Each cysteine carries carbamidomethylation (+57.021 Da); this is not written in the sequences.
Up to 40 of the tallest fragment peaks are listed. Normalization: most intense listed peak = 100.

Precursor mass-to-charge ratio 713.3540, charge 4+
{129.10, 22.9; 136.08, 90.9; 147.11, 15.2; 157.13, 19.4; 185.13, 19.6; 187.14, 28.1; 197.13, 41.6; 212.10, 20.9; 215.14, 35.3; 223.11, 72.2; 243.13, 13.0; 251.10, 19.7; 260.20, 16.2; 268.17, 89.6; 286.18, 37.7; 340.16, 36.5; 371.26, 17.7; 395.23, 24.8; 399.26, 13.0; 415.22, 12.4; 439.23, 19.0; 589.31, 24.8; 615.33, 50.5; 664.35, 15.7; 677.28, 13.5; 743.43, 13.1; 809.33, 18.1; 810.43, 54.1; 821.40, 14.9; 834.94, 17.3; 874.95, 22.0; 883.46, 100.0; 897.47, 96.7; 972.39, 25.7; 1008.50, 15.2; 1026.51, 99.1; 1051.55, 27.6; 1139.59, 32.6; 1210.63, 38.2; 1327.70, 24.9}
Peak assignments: 147.11 [y1], 260.20 [y2], 615.33 [y5], 743.43 [y6], 1051.55 [y9], 1327.70 [y11], 664.35 [y11^2], 834.94 [y14^2], 883.46 [y15^2], 589.31 [y15^3], 251.10 [b2], 809.33 [b7], 972.39 [b8], 821.40 [b21^3], 129.10 [y1-H2O], 874.95 [y15-NH3^2], 677.28 [b6-H2O], 223.11 [a2], 212.10 [internal-PN], 243.13 [internal-EL], 340.16 [internal-PNQ], 439.23 [internal-PNQV], 136.08 [immonium Y]
Best hit: SYEESVNYLPNQVYIGNHKPEELK (confidence 0.99)
PTMs: none; Formula: C128H192N32O42; Precursor error: -0.1 ppm; Matched intensity: 51%; Measured neutral mass: 2849.387 Da; Stretches of unproven order: S1-Y2, E3-N7, N11-V13, Y14-I15, G16-H18, P20-E21
Likely interfering peptide: LTALESGSATVTFK, 2+, precursor 712.88. Ions: 215.14 [b2], 286.18 [b3], 395.23 [y3], 399.26 [b4], 810.43 [y8], 897.47 [y9], 1026.51 [y10], 1139.59 [y11], 1210.63 [y12]

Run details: Digestion protease: trypsin. Peptides were fragmented with HCD and the spectra were recorded on Orbitrap Exploris 480.